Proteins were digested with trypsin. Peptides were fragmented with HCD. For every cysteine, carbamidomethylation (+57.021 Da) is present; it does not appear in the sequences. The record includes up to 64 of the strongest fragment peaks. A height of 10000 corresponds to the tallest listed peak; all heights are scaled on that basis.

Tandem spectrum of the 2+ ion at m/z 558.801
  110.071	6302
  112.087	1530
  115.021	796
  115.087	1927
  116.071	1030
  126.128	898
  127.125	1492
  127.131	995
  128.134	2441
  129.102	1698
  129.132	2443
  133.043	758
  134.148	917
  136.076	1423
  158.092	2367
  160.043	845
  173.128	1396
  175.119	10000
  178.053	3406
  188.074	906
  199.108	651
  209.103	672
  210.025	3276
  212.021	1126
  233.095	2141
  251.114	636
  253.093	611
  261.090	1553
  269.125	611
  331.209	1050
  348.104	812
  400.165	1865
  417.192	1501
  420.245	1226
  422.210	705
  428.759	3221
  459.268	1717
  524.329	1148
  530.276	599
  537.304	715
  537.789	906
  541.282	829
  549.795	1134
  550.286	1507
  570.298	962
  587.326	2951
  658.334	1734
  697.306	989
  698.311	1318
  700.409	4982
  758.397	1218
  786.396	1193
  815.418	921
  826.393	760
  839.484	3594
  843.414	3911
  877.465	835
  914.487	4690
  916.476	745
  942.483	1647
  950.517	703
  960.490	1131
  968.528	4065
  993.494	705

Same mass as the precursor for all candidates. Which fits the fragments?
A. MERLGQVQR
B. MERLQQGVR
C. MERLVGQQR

Result: B, MERLQQGVR.

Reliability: 0.99
Peak assignments:
112.087 immonium R-NH3
158.092 y1-NH3+
175.119 y1+
233.095 a2+
261.090 b2+
331.209 y3+
400.165 b3-NH3+
417.192 b3+
420.245 y7-NH3++
422.210 b7++
428.759 y7++
459.268 y4+
530.276 b4+
549.795 p-H2O++
550.286 p-NH3++
570.298 y5-NH3+
587.326 y5+
658.334 b5+
700.409 y6+
758.397 a6+
786.396 b6+
815.418 a7+
826.393 b7-NH3+
839.484 y7-NH3+
843.414 b7+
914.487 a8+
942.483 b8+
968.528 y8-NH3+